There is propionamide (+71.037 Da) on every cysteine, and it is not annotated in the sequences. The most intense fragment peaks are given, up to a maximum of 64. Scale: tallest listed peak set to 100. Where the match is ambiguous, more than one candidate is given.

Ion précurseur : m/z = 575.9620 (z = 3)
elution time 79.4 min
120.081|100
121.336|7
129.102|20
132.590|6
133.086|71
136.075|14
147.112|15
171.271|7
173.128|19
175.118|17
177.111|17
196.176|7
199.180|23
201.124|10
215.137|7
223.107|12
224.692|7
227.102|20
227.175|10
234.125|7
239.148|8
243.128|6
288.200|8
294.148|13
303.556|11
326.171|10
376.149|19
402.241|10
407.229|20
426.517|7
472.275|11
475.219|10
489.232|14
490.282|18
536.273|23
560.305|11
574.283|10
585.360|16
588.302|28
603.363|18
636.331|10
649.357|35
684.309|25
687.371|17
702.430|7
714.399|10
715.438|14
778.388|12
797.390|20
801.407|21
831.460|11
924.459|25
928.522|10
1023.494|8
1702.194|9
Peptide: LPYDVVNFEIELM(+15.99)K (0.99)
Mods: oxidation on M13
Calculated monoisotopic mass: 1724.8695 Da
Bonds covered: 9 of 13
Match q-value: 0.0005
Protein match: Dihydropyrimidine dehydrogenase [NADP(+)] (DPYD, Q28007)
Protein positions: 236-249
Protein's organism: Bos taurus
Precursor neutral mass: 1724.864 Da
Interpreted peaks:
120.081|100 (Imm-F)
121.336|7 (unknown)
129.102|20 (y1-H2O)
132.590|6 (unknown)
133.086|71 (unknown)
136.075|14 (Imm-Y)
147.112|15 (y1)
171.271|7 (unknown)
173.128|19 (unknown)
175.118|17 (unknown)
177.111|17 (unknown)
196.176|7 (unknown)
199.180|23 (unknown)
201.124|10 (unknown)
215.137|7 (unknown)
223.107|12 (unknown)
224.692|7 (unknown)
227.102|20 (unknown)
227.175|10 (unknown)
234.125|7 (unknown)
239.148|8 (unknown)
243.128|6 (unknown)
288.200|8 (unknown)
294.148|13 (y2)
303.556|11 (unknown)
326.171|10 (unknown)
376.149|19 (int. PYD)
402.241|10 (unknown)
407.229|20 (y3)
426.517|7 (unknown)
472.275|11 (y4-CH4SO)
475.219|10 (int. PYDV)
489.232|14 (b4)
490.282|18 (unknown)
536.273|23 (y4)
560.305|11 (a5)
574.283|10 (int. PYDVV)
585.360|16 (y5-CH4SO)
588.302|28 (b5)
603.363|18 (unknown)
636.331|10 (unknown)
649.357|35 (y5)
684.309|25 (unknown)
687.371|17 (b6)
702.430|7 (unknown)
714.399|10 (y6-CH4SO)
715.438|14 (unknown)
778.388|12 (unknown)
797.390|20 (unknown)
801.407|21 (b7)
831.460|11 (unknown)
924.459|25 (unknown)
928.522|10 (unknown)
1023.494|8 (unknown)
1702.194|9 (unknown)

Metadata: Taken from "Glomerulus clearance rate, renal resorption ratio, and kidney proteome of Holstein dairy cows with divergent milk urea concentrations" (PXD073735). Taxon: Bos taurus. The sample: strain: German Holstein; material: kidney cortex and medulla; medium: total mixed ration, 15% crude protein. The peptides result from digestion with trypsin. Data were collected on Q Exactive HF.